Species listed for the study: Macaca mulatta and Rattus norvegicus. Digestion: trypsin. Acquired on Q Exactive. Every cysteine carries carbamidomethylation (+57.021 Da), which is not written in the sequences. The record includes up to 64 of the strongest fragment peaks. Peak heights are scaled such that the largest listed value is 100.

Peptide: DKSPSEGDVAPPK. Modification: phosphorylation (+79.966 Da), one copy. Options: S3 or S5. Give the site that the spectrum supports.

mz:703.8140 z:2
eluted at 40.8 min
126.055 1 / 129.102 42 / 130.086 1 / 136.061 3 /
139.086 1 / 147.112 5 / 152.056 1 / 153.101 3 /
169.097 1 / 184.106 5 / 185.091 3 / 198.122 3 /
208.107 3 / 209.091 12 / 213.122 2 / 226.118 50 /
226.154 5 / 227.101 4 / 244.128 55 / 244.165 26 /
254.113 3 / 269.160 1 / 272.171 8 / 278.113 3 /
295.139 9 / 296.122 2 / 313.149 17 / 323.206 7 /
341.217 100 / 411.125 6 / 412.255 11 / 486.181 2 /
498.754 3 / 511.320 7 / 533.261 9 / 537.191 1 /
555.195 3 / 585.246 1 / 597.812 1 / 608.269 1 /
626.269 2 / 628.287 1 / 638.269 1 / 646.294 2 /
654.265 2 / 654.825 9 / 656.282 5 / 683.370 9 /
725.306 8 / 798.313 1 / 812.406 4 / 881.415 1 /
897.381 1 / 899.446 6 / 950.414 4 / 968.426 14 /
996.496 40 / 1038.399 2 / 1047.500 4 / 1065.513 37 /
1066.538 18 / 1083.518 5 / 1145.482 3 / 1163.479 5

b(3) at 411.125, y(9) at 899.446 and y(10) at 996.496 can be matched with the modification on S3, but not with it on S5. The modification is assigned to S3: DKS(+79.97)PSEGDVAPPK.

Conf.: high, 99%
Assignments:
129.102 y(1)-H2O
130.086 y(1)-NH3
147.112 y(1)
169.097 AP internal
185.091 PS internal
226.118 b(2)-H2O
226.154 y(2)-H2O
227.101 b(2)-NH3
244.128 b(2)
244.165 y(2)
313.149 b(3)-H3PO4
323.206 y(3)-H2O
341.217 y(3)
411.125 b(3)
412.255 y(4)
486.181 PSEGD internal
498.754 y(10)(2+)
511.320 y(5)
533.261 y(11)-H3PO4(2+)
585.246 PSEGDV internal
626.269 b(6)-H3PO4
646.294 y(12)(2+)
654.825 precursor-H3PO4(2+)
683.370 y(7)
798.313 b(8)-H3PO4
812.406 y(8)
897.381 b(9)-H3PO4
899.446 y(9)
968.426 b(10)-H3PO4
996.496 y(10)
1065.513 y(11)-H3PO4
1145.482 y(11)-H2O